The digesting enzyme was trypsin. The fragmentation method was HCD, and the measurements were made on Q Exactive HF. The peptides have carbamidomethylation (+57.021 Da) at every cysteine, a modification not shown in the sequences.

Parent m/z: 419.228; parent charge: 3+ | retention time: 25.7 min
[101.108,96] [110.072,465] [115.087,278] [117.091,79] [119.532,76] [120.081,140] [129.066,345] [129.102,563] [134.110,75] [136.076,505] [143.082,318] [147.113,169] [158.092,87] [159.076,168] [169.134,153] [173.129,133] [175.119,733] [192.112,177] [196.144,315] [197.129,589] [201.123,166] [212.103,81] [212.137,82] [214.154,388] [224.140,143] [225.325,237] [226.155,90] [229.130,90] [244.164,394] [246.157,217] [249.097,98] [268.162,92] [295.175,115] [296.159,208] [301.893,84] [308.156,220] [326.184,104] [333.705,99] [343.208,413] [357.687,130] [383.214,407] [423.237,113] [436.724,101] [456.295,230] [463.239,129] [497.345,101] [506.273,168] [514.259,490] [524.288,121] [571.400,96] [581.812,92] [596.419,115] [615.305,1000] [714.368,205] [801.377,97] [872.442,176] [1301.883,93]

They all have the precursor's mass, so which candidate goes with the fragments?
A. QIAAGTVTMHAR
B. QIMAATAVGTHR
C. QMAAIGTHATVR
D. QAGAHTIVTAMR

It is A, QIAAGTVTMHAR.

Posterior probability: 0.90
Annotated peaks: 615.31: y5, 175.12: y1, 514.26: y4, 110.07: Imm-H, 383.21: y3, 214.15: a2, 129.07: internal AG, 143.08: internal AA, 115.09: internal AA-28, 308.16: y5^2+, 246.16: y2, 296.16: b3-17, 714.37: y6, 192.11: y3^2+, 872.44: y8, 159.08: internal GT, 201.12: internal TV, 224.14: b2-18, 173.13: internal TV-28, 357.69: y6^2+, 463.24: y9-18^2+, 524.29: b6-18, 295.18: b3-18, 423.24: b5-18, 436.72: y8^2+, 229.13: y2-17, 158.09: y1-17